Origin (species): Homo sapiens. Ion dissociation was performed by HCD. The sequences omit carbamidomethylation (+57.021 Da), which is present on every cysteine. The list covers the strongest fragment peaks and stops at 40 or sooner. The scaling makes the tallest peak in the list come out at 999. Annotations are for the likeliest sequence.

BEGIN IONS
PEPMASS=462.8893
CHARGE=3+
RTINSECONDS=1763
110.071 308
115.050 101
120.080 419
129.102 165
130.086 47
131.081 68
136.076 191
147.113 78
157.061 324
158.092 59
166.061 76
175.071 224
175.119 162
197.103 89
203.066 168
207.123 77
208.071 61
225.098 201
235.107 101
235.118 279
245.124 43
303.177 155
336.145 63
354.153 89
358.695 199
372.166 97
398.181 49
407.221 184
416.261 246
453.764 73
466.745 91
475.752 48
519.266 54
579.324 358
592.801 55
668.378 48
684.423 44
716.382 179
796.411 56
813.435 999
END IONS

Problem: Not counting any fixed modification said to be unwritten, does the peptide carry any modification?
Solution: No, none.

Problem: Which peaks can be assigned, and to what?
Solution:
175.12: y1
303.18: y3
416.26: y4
579.32: y5
716.38: y6
358.70: y6^2+
813.44: y7
407.22: y7^2+
475.75: y8^2+
519.27: y9^2+
592.80: y10^2+
203.07: b2
336.15: b6^2+
158.09: y1-NH3
796.41: y7-NH3
175.07: a2
197.10: int. SH-CO
207.12: int. HP-CO
225.10: int. SH
235.11: int. FS
235.12: int. HP
354.15: int. FSH-H2O
372.17: int. FSH
398.18: int. PHY
110.07: immonium H
120.08: immonium F
136.08: immonium Y

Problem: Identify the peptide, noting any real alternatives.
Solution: SDFSHPHYLAGR
Probability: 0.99

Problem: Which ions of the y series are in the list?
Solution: y1, y3, y4, y5, y6, y7, y8, y9 and y10.

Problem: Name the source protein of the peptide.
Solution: Cytosolic non-specific dipeptidase (CNDP2, Q96KP4), residues 387 to 398.

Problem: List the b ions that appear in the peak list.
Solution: b2 and b6.

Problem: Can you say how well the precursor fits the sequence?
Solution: The computed m/z is 462.8898; the error is therefore -1.1 ppm.